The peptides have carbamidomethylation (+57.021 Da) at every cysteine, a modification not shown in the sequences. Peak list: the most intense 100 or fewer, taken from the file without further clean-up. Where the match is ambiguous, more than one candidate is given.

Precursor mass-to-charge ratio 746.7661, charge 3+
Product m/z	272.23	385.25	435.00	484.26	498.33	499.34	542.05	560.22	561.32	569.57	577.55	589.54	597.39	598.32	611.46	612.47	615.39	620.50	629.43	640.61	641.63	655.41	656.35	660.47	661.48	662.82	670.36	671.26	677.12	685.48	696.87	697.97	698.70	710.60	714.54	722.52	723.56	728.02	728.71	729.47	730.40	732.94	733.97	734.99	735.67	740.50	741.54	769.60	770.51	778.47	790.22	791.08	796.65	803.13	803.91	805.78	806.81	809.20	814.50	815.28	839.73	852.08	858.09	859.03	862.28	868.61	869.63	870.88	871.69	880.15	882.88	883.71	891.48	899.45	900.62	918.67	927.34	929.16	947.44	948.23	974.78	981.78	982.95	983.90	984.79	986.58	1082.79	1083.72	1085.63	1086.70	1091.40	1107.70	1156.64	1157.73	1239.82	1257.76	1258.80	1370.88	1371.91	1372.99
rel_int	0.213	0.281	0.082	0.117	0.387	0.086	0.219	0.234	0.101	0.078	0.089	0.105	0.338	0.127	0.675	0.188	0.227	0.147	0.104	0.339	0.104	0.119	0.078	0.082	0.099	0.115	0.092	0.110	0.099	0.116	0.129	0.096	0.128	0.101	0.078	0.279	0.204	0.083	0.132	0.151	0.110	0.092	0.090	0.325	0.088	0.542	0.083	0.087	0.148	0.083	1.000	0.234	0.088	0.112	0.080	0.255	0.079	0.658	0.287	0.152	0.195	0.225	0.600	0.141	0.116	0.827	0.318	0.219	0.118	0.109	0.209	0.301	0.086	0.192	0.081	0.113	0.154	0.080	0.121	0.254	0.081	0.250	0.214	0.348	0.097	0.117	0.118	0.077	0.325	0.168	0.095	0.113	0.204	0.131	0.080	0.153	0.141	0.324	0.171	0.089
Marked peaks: 272.23 y2 | 385.25 y3 | 498.33 y4 | 611.46 y5 | 740.50 y6 | 868.61 y7 | 435.00 y7²⁺ | 981.78 y8 | 1082.79 y9 | 542.05 y9²⁺ | 577.55 y10²⁺ | 734.99 y13²⁺ | 1091.40 y20²⁺ | 655.41 b7 | 770.51 b8 | 899.45 b9 | 986.58 b10 | 1085.63 b11 | 1156.64 b12 | 1257.76 b13 | 629.43 b13²⁺ | 1370.88 b14 | 814.50 b16²⁺ | 722.52 y6-H2O | 983.90 y17²⁺ or b19²⁺ | 612.47 y5 iso1 | 741.54 y6 iso1 | 869.63 y7 iso1 | 900.62 b9 iso1 | 1083.72 y9 iso1 | 1086.70 b11 iso1 | 1157.73 b12 iso1 | 1258.80 b13 iso1 | 1371.91 b14 iso1
Possible identities:
#1 GGASLLRDESVATLKELLIPR | confident
Monoisotopic mass: 2237.2743 Da | Matched intensity: 43% | Bond coverage: 14 of 20 | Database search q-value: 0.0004 | Organism: Bacillus subtilis | Measured neutral mass: 2237.276 Da

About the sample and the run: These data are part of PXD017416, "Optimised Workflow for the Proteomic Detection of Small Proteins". organism=Bacillus subtilis subsp. subtilis str. 168. The sample: strain: 168 trp+; material: cells (intracellular proteins); extract: Arg-C digest; method: LTQ Orbitrap Elite, CID. Method used for fragmentation: CID. Fragment m/z values are accurate only to about 0.5.